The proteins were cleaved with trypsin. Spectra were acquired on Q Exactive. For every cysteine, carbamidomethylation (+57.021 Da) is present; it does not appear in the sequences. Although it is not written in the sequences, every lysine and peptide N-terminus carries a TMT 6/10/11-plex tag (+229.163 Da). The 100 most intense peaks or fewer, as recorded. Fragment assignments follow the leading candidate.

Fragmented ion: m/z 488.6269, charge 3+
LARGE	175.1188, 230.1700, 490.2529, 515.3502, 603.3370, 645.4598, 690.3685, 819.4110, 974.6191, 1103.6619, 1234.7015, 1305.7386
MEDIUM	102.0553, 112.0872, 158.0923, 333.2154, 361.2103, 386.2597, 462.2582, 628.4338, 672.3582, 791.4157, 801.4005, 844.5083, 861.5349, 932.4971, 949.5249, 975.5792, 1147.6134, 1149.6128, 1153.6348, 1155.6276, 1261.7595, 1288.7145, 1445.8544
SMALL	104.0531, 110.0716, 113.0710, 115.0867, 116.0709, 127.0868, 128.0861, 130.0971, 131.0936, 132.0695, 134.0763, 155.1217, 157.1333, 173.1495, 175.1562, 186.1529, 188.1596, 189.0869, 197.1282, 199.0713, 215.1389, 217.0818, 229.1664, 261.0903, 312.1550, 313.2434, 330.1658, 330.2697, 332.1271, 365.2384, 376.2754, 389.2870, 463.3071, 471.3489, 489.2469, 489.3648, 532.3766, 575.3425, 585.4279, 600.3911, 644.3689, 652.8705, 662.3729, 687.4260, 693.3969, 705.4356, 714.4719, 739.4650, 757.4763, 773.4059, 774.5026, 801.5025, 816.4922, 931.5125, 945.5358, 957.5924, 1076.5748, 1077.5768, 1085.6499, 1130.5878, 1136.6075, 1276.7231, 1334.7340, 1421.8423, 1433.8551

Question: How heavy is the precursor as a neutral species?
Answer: (m/z − 1.00728) × 3 = 1462.859 Da.

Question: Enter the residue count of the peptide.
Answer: Residue count: 8.

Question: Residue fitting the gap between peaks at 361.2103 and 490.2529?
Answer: The spacing comes out at 129.0426. That corresponds to glutamate (E), residue mass 129.0426.

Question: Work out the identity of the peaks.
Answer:
mz,ion
102.0553,Imm-E
104.0531,Imm-M
112.0872,Imm-R-NH3
158.0923,y1-NH3
175.1188,y1
189.0869,SE-CO internal
199.0713,SE-H2O internal
217.0818,SE internal
230.1700,cleaved tag
312.1550,ELS-H2O internal
330.1658,ELS internal
333.2154,a1
361.2103,b1
462.2582,a2
471.3489,IK internal
490.2529,b2
515.3502,y2-NH3
532.3766,y2
575.3425,a3
600.3911,EIK internal
603.3370,b3
628.4338,y3-NH3
645.4598,y3
662.3729,a4
672.3582,b4-H2O
687.4260,SEIK internal
690.3685,b4
757.4763,y4-NH3
774.5026,y4
791.4157,a5
801.4005,b5-H2O
819.4110,b5
844.5083,y5-NH3
861.5349,y5
932.4971,b6
957.5924,y6-NH3
974.6191,y6
1085.6499,y7-H2O
1103.6619,y7

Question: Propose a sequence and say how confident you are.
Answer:
1) MELSEIKR, 99%

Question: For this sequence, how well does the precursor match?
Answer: The calculated m/z comes out at 488.6267, for an error of +0.4 ppm.

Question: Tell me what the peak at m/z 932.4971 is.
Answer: The m/z 932.4971 peak is b6, meaning the first 6 residues (MELSEI), charge 1+.

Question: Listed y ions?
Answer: y1, y2, y3, y4, y5, y6 and y7.